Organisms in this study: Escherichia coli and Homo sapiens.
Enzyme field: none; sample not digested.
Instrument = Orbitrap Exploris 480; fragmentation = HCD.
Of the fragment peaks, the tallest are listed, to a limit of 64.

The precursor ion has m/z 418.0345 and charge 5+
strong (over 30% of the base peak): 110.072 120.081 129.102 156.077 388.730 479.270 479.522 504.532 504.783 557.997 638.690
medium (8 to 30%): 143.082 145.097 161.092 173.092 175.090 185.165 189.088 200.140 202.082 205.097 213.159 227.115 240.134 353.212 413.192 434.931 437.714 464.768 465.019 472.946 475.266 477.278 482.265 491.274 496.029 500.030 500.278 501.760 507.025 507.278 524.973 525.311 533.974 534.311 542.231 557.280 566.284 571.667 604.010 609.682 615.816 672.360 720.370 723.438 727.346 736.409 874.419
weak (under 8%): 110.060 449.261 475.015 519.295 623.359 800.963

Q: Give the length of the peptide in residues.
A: Residues: 18.

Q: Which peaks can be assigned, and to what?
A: {"156.077": "y1", "227.115": "y2", "413.192": "y3", "542.231": "y4", "727.346": "y6", "874.419": "y7", "437.714": "y7++", "501.760": "y8++", "566.284": "y9++", "615.816": "y10++", "672.360": "y11++", "736.409": "y12++", "491.274": "y12+++", "533.974": "y13+++", "571.667": "y14+++", "609.682": "y15+++", "638.690": "y16+++", "173.092": "b2", "472.946": "b13+++", "557.280": "y9-H2O++", "534.311": "b10-NH3++", "145.097": "a2", "110.072": "immonium H", "120.081": "immonium F"}

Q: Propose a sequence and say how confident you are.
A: ATSNLKKLVEKFGKEWAH - 0.99